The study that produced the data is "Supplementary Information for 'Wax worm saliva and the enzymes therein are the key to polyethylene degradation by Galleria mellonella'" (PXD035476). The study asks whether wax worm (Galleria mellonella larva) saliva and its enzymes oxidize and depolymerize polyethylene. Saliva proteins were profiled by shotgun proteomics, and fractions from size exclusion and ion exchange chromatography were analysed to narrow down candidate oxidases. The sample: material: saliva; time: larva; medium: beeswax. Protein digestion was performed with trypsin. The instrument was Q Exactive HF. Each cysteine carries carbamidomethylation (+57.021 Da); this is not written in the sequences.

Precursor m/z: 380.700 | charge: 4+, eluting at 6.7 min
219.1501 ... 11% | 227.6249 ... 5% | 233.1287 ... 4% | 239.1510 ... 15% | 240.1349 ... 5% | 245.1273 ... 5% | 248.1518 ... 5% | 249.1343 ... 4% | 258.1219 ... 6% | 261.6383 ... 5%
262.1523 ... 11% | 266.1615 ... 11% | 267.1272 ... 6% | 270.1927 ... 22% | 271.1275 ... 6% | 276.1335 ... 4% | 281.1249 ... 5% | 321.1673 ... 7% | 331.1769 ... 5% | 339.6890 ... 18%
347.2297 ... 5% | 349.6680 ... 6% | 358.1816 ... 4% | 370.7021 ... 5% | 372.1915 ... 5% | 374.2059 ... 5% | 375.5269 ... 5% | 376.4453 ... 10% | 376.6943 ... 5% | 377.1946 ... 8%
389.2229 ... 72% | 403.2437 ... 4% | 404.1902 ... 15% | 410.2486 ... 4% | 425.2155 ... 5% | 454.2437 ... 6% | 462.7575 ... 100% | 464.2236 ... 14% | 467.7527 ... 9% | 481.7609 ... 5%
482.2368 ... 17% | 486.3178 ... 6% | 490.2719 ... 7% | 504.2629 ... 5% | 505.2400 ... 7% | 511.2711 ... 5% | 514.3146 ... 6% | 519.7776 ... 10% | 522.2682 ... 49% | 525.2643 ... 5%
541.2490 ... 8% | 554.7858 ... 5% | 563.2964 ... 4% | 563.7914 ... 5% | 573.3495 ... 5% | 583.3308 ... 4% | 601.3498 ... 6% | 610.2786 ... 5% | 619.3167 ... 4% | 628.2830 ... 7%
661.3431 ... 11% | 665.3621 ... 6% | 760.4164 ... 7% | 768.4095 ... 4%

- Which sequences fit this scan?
  1) HKESNFVRPYSR (prob. 0.99)

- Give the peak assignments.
  262.15 is y(2), 425.22 is y(3), 522.27 is y(4), 261.64 is y(4)²⁺, 339.69 is y(5)²⁺, 389.22 is y(6)²⁺, 462.76 is y(7)²⁺, 519.78 is y(8)²⁺, 563.30 is y(9)²⁺, 266.16 is b(2), 482.24 is b(4), 245.13 is y(2)-NH3, 504.26 is y(4)-H2O, 505.24 is y(4)-NH3, 661.34 is y(5)-NH3, 331.18 is y(5)-NH3²⁺, 760.42 is y(6)-NH3, 454.24 is y(7)-NH3²⁺, 511.27 is y(8)-NH3²⁺, 554.79 is y(9)-NH3²⁺, 248.15 is b(2)-H2O, 249.13 is b(2)-NH3, 377.19 is b(3)-H2O, 464.22 is b(4)-H2O, 376.45 is precursor-NH3⁴⁺, 403.24 is internal FVR, 376.69 is precursor-NH3⁴⁺ isotope
Probably mixed in: RIPFSHNDR, charge 3, m/z 381.20; its peaks: 270.19 is b(2), 404.19 is y(3), 514.31 is b(4), 541.25 is y(4), 601.35 is b(5), 628.28 is y(5)